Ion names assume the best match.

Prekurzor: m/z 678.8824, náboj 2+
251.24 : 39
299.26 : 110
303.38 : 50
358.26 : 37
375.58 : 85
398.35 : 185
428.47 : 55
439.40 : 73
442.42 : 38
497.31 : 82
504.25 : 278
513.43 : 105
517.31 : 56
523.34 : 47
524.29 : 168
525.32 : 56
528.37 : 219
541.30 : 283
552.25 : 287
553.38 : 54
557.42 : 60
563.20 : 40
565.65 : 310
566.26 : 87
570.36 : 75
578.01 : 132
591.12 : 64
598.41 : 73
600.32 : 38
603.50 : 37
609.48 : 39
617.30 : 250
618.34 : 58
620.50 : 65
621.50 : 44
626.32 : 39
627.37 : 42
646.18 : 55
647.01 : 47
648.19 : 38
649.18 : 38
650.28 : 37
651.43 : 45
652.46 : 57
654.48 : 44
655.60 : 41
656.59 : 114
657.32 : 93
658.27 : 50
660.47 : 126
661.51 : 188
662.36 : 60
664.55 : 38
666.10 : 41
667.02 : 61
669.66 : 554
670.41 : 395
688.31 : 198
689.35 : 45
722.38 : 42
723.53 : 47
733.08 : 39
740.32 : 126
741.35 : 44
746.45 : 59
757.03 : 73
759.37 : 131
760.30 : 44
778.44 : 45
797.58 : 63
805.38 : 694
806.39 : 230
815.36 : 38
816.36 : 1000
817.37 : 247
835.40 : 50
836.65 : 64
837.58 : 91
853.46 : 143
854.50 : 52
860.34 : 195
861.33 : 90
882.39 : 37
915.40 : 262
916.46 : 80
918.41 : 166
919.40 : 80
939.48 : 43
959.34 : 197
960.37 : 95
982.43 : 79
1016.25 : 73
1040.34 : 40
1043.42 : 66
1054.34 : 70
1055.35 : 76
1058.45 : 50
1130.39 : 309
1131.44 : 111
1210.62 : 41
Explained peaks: 504.25 is y4+, 617.30 is y5+, 688.31 is y6+, 759.37 is y7+, 816.36 is y8+, 915.40 is y9+, 1043.42 is y10+, 1130.39 is y11+, 565.65 is y11++, 541.30 is b5+, 598.41 is b6+, 740.32 is b8+, 853.46 is b9+, 982.43 is b10+, 1210.62 is b12+, 600.32 is y5-NH3+, 523.34 is b5-H2O+, 524.29 is b5-NH3+, 651.43 is b7-H2O+, 722.38 is b8-H2O+, 835.40 is b9-H2O+, 570.36 is a6+, 513.43 is y10-H2O++ or a5+, 669.66 is p-H2O++, 525.32 is b5-NH3+ isotope, 618.34 is y5+ isotope, 689.35 is y6+ isotope, 760.30 is y7+ isotope, 817.37 is y8+ isotope, 854.50 is b9+ isotope, 916.46 is y9+ isotope, 1131.44 is y11+ isotope
Assignment: LISQVGAALENNK
ID confidence: 0.90
Alternatives: none
Mods: none | Elemental formula: C58H101N17O20 | Calculated mass: 1355.7409 Da | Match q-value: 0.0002 | Protein match: Dihydropteridine reductase (BEMITA_LOCUS10921, A0A9P0AJ48) | Protein positions: 61-73 | Organism: Bemisia tabaci

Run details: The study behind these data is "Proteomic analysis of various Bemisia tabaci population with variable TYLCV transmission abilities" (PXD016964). The sample comes from Bemisia tabaci. Sample conditions: material: whole adult insects; medium: cotton seedlings. The protein sample was treated with trypsin for digestion. Recorded on LTQ Orbitrap Velos. MS2 resolution: low (0.5 m/z tolerance).